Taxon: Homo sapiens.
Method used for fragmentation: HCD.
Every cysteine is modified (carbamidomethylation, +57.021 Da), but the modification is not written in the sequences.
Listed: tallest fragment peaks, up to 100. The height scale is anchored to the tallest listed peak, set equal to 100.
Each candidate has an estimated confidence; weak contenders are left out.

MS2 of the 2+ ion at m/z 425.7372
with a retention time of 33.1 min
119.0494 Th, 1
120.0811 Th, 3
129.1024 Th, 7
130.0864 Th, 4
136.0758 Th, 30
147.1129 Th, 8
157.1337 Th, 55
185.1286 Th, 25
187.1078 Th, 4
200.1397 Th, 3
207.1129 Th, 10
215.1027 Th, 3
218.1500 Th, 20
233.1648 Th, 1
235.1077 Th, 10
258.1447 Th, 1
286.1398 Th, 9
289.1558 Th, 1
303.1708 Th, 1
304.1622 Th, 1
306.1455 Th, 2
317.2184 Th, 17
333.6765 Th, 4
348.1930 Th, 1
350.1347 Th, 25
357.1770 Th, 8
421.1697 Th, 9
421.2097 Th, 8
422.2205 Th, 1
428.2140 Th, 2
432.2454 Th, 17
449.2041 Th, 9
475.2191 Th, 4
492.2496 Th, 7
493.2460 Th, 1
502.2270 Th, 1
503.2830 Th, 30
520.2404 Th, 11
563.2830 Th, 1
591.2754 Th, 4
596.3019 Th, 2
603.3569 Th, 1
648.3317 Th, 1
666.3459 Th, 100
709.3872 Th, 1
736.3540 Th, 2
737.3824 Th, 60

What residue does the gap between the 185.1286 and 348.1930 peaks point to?
The interval measures 163.0644 and matches tyrosine (Y), residue mass 163.0633.

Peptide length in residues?
8 residues.

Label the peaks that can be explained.
147.1129  y1
218.1500  y2
317.2184  y3
432.2454  y4
503.2830  y5
666.3459  y6
333.6765  y6++
737.3824  y7
185.1286  b2
348.1930  b3
129.1024  y1-H2O
130.0864  y1-NH3
200.1397  y2-H2O
648.3317  y6-H2O
157.1337  a2
187.1078  DV-CO internal
207.1129  AY-CO internal
215.1027  DV internal
235.1077  AY internal
286.1398  ADV internal
306.1455  AYA internal
350.1347  YAD internal
357.1770  ADVA internal
421.1697  AYAD internal
449.2041  YADV internal
136.0758  immonium Y

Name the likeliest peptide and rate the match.
LAYADVAK, 99%

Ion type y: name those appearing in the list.
y1, y2, y3, y4, y5, y6 and y7.